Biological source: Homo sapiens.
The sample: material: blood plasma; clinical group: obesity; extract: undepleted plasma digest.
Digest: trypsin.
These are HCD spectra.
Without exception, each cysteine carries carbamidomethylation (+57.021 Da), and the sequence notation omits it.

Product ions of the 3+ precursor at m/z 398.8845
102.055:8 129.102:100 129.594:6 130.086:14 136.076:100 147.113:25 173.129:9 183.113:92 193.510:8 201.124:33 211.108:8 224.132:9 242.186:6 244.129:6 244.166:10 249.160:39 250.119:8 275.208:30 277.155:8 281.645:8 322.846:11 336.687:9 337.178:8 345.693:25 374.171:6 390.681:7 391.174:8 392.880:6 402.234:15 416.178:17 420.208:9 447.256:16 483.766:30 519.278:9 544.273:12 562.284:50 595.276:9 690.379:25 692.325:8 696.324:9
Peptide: EVYIKN(+0.98)GDKK
Reliability: 99%
Modified residues: deamidation on N6
Elemental formula: C53H87N13O18
Theoretical neutral mass: 1193.6292 Da
Backbone bonds with an ion: 7 of 9
Species: Homo sapiens
Precursor neutral mass: 1193.632 Da
Peak annotations: y(1) 147.11; y(2) 275.21; y(4) 447.26; y(4)(2+) 224.13; y(5) 562.28; y(5)(2+) 281.65; y(6) 690.38; y(6)(2+) 345.69; y(7)(2+) 402.23; y(8)(2+) 483.77; y(8)(3+) 322.85; y(1)-H2O 129.10; y(1)-NH3 130.09; y(2)-NH3(2+) 129.59; y(5)-H2O 544.27; y(6)-H2O(2+) 336.69; y(6)-NH3(2+) 337.18; b(2)-H2O 211.11; b(3)-H2O 374.17; a(1) 102.06; a(2) 201.12; prec-H2O(3+) 392.88; int. IK 242.19; int. KN(+0.98) 244.13; int. YI-CO 249.16; int. YI 277.16; int. KN(+0.98)GD 416.18; Y immonium 136.08